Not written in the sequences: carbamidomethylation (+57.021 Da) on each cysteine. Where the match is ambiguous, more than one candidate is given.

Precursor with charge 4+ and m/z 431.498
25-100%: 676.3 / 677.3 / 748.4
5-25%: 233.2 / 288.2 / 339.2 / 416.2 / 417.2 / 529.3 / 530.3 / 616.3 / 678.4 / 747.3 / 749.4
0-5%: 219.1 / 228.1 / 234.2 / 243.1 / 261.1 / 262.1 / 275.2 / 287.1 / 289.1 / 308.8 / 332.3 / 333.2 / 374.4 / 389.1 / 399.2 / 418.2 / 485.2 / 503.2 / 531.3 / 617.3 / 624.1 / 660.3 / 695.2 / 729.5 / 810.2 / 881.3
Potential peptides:
* IAGINHMAWLLEVKK (highly likely)
Modified residues: none; Chemical formula: C80H131N21O19S; Theoretical neutral mass: 1721.9651 Da; Bond coverage: 4 of 14; Taxon: Bacillus subtilis; Observed mass: 1721.963 Da; Order not shown by the fragments: I1-L10
Fragment matches: y2 275.2, y3 374.4, y4 503.2, y5 616.3, y5 iso1 617.3, y11-NH3²⁺ or y11-H2O²⁺ 676.3

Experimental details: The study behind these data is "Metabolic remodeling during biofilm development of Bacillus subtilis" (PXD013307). Source organism: Bacillus subtilis subsp. subtilis NCIB 3610 = ATCC 6051 = DSM 10. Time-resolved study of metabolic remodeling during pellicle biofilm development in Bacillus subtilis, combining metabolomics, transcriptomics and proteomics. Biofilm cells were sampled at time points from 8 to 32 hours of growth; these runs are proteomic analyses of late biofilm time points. Sample details: strain: NCIB 3610; material: pellicle biofilm cells; time: 28 h. Proteins were subjected to digestion with trypsin. MS2 fragmentation method: HCD. Fragment masses are of low resolution, good to about 0.5 m/z.